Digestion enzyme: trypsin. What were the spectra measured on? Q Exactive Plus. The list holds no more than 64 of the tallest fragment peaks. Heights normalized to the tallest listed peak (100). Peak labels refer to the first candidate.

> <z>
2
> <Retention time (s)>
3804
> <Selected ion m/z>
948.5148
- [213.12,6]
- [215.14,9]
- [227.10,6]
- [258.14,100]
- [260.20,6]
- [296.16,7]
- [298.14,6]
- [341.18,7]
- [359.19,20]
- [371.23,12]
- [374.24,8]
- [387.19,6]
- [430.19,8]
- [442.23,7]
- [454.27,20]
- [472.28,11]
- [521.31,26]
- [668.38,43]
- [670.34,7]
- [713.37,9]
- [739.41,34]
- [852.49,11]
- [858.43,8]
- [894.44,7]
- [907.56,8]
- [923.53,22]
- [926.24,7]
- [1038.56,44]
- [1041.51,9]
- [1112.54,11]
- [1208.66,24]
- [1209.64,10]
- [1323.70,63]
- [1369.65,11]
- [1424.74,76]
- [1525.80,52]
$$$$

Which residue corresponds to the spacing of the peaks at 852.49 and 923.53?
A difference of 71.04 is observed; it matches alanine (A), residue mass 71.04.

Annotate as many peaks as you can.
215.14: int LT
258.14: b3
260.20: y2
371.23: b4
374.24: y3
454.27: b5-H2O
472.28: b5
521.31: y4
668.38: y5
670.34: b7-H2O
739.41: y6
852.49: y7
923.53: y8
1038.56: y9
1208.66: y11
1323.70: y12
1424.74: y13
1525.80: y14

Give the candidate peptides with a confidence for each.
SGILTTN[+0.9840]GIDALAFFNLK, probability 90%

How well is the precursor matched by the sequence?
The theoretical m/z is 948.5093, which gives an error of +5.8 ppm.

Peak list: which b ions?
b3, b4 and b5.

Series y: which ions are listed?
y2, y3, y4, y5, y6, y7, y8, y9, y11, y12, y13 and y14.